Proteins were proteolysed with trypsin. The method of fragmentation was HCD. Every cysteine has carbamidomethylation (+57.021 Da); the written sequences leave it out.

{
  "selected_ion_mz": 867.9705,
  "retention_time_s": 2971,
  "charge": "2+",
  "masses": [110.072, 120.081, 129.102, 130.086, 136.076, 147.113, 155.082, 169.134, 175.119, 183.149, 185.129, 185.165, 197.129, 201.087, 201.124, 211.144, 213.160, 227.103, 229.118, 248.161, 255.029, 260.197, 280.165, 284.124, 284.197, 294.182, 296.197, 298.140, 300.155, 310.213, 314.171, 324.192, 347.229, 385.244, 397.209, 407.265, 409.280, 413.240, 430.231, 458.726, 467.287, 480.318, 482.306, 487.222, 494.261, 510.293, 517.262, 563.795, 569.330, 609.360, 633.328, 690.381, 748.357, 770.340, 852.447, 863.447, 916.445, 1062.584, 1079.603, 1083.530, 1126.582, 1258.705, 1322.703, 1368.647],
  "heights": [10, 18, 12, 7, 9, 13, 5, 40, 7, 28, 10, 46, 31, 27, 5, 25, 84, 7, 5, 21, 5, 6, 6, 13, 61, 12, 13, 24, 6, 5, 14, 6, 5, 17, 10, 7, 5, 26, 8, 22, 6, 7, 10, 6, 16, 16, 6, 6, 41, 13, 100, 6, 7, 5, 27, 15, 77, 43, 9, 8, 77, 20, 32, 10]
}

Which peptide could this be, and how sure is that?
VLAEPVPLPADPM(+15.99)ELK - 99%

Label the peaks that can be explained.
147.113 -> y(1) | 260.197 -> y(2) | 633.328 -> y(5) | 748.357 -> y(6) | 916.445 -> y(8) | 458.726 -> y(8) 2+ | 1126.582 -> y(10) | 563.795 -> y(10) 2+ | 1322.703 -> y(12) | 213.160 -> b(2) | 284.197 -> b(3) | 413.240 -> b(4) | 510.293 -> b(5) | 609.360 -> b(6) | 129.102 -> y(1)-H2O | 130.086 -> y(1)-NH3 | 569.330 -> y(5)-CH4SO | 852.447 -> y(8)-CH4SO | 1062.584 -> y(10)-CH4SO | 1258.705 -> y(12)-CH4SO | 185.165 -> a(2) | 385.244 -> a(4) | 169.134 -> PV-CO internal | 183.149 -> PL-CO internal | 185.129 -> LA internal | 197.129 -> PV internal | 201.087 -> AE internal | 211.144 -> PL internal | 227.103 -> EP internal | 284.124 -> PAD internal | 294.182 -> PVP internal | 298.140 -> AEP internal | 310.213 -> VPL internal | 314.171 -> LAE internal | 397.209 -> AEPV internal | 407.265 -> PVPL internal | 487.222 -> PM(+15.99)EL internal | 494.261 -> PLPAD internal

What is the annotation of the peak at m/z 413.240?
m/z 413.240, ion b(4), the first 4 residues (VLAE), charge 1+.

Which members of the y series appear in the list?
y1, y2, y5, y6, y8, y10 and y12.

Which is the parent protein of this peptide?
Surfeit locus protein 1 (SURF1, Q15526, Homo sapiens), residues 98 to 113.